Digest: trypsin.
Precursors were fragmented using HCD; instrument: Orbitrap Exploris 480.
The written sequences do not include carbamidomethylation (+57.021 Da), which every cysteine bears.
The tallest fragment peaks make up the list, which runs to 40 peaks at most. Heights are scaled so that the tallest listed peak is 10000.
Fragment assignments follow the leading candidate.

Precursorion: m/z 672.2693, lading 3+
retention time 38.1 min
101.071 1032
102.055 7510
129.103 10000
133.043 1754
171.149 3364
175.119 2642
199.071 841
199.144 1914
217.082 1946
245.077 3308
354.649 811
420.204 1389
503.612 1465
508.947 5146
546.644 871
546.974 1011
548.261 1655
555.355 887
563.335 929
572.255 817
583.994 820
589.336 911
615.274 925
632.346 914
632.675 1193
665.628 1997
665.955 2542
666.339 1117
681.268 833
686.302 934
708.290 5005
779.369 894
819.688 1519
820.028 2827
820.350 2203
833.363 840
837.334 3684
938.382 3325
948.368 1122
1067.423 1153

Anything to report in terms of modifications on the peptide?
None to report.

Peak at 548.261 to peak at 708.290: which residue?
The residue matching the gap of 160.029 is cysteine (C) with carbamidomethylation, residue mass 160.031.

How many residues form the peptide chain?
It has 17 residues.

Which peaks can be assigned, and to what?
[(101.071, "imm(Q)"), (102.055, "imm(E)"), (133.043, "imm(C(cam))"), (171.149, "a2"), (175.119, "y1"), (199.144, "b2"), (354.649, "y5^2+"), (420.204, "y3"), (548.261, "y4"), (572.255, "b6-H2O"), (708.290, "y5"), (837.334, "y6"), (938.382, "y7"), (948.368, "b9"), (1067.423, "y8")]

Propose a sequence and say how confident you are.
VVCGSSNEDETECQNMR, 0.99

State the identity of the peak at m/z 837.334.
The peak at m/z 837.334 belongs to y6, i.e. the last 6 residues (ECQNMR), charge 1+.

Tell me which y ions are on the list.
y1, y3, y4, y5, y6, y7 and y8.

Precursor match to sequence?
Taking 672.2682 as the calculated m/z, the error equals +1.7 ppm.